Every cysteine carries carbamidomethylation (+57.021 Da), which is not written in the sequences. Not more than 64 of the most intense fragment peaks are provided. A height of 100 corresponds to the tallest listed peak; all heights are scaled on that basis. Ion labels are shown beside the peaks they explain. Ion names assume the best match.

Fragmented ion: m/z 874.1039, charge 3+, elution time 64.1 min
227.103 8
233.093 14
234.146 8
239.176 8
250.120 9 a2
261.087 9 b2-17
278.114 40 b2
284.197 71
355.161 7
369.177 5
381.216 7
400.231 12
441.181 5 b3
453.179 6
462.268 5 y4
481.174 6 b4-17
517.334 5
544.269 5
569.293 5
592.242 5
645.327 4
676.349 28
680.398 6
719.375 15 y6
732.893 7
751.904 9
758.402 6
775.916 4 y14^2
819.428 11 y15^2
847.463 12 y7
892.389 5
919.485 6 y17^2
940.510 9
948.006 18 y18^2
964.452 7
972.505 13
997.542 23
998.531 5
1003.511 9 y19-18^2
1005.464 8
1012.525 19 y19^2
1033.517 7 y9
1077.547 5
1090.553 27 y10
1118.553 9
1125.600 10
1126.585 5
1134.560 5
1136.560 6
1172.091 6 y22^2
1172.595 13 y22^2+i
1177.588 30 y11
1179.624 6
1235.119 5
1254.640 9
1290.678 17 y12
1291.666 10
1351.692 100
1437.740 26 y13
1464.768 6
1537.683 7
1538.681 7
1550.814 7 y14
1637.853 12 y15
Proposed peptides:
1. YNYGVEGTVSIFLSGADKQETSVR | 0.99
Mods: none | Elemental formula: C115H178N30O40 | Theoretical neutral mass: 2619.2817 Da | Precursor mass error: +3.1 ppm | Share of listed intensity explained: 39% | Taxon: Galleria mellonella | Neutral mass: 2619.290 Da | Residues whose order the peaks leave open: Y1-N2, G4-V5, T8-V9, A16-D17, Q19-E20, T21-R24
Probably co-isolated: GLIIPEQGPYYGILSK, charge 2, m/z 874.49; its peaks: 234.146 -> y2, 284.197 -> b3, 517.334 -> y5, 680.398 -> y6, 940.510 -> y8, 997.542 -> y9, 1125.600 -> y10, 1254.640 -> y11, 1351.692 -> y12

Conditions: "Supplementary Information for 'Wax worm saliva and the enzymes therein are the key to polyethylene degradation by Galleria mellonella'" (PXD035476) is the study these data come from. The material is from Galleria mellonella. Experimental condition: material: saliva; time: larva; medium: beeswax. Digest: trypsin. Instrument | Q Exactive HF.